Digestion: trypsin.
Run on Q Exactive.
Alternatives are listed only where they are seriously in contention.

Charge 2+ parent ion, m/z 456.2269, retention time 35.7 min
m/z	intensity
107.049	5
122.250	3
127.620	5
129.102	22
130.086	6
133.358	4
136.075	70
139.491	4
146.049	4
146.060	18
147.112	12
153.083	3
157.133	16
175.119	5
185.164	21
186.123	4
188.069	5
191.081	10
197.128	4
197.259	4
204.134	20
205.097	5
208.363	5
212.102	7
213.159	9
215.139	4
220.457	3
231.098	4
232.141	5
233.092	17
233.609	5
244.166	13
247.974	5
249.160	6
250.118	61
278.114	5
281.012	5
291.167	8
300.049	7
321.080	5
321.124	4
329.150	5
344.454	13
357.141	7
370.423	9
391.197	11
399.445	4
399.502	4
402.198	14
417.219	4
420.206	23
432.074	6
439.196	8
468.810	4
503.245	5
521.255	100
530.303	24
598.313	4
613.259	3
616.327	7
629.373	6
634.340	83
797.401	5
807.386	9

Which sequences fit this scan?
NYITESGK (0.99)

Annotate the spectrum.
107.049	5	unassigned
122.250	3	unassigned
127.620	5	unassigned
129.102	22	y1-H2O+
130.086	6	y1-NH3+
133.358	4	unassigned
136.075	70	imm. Y
139.491	4	unassigned
146.049	4	unassigned
146.060	18	unassigned
147.112	12	y1+
153.083	3	unassigned
157.133	16	unassigned
175.119	5	unassigned
185.164	21	unassigned
186.123	4	y2-H2O+
188.069	5	unassigned
191.081	10	unassigned
197.128	4	internal IT-H2O
197.259	4	unassigned
204.134	20	y2+
205.097	5	unassigned
208.363	5	unassigned
212.102	7	unassigned
213.159	9	unassigned
215.139	4	internal IT
220.457	3	unassigned
231.098	4	internal TE
232.141	5	unassigned
233.092	17	unassigned
233.609	5	unassigned
244.166	13	unassigned
247.974	5	unassigned
249.160	6	unassigned
250.118	61	a2+
278.114	5	b2+
281.012	5	unassigned
291.167	8	y3+
300.049	7	unassigned
321.080	5	unassigned
321.124	4	unassigned
329.150	5	unassigned
344.454	13	unassigned
357.141	7	unassigned
370.423	9	unassigned
391.197	11	b3+
399.445	4	unassigned
399.502	4	unassigned
402.198	14	y4-H2O+
417.219	4	unassigned
420.206	23	y4+
432.074	6	unassigned
439.196	8	unassigned
468.810	4	unassigned
503.245	5	y5-H2O+
521.255	100	y5+
530.303	24	unassigned
598.313	4	unassigned
613.259	3	unassigned
616.327	7	y6-H2O+
629.373	6	unassigned
634.340	83	y6+
797.401	5	y7+
807.386	9	unassigned

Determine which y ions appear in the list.
y1, y2, y3, y4, y5, y6 and y7.

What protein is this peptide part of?
Small ribosomal subunit protein bS18 (rpsR, P0A7T9, Escherichia coli), residues 31 to 38.

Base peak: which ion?
The peak at m/z 521.255 belongs to y5+, i.e. the last 5 residues (TESGK), charge 1+.